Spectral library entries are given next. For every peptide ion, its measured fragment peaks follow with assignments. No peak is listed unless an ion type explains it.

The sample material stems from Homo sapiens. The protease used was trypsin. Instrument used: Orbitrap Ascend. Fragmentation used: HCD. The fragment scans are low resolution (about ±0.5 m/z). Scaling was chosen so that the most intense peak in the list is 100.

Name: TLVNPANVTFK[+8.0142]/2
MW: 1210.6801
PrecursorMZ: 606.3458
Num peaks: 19
187.13 92 a2
197.10 6 b2-H2O
215.08 54 b2
302.15 5 y2
314.21 11 b3
392.61 19 y7²⁺
403.21 13 y3
428.19 5 b4
502.34 9 y4
579.31 5 b6-NH3
597.37 11 precursor-H2O²⁺
616.35 13 y5
687.45 7 y6
784.53 100 y7
785.64 5 y7 M+1
792.53 13 b8-NH3
881.55 7 y8-NH3
898.55 67 y8
997.59 44 y9
Probability correct: 99%

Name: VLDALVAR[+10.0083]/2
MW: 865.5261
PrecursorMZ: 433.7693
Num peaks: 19
167.09 3 y1-H2O
185.10 45 y1 or a2
195.05 2 b2-H2O
213.09 10 b2
238.11 3 y2-H2O
256.09 5 y2
300.09 13 a3
328.13 5 b3
337.23 3 y3-H2O
355.19 8 y3
399.28 4 b4
468.29 11 y4
539.38 37 y5
540.33 2 y5 M+1
593.30 2 b6-H2O
636.42 4 y6-H2O
654.44 100 y6
655.41 5 y6 M+1
767.53 25 y7
Probability correct: 99%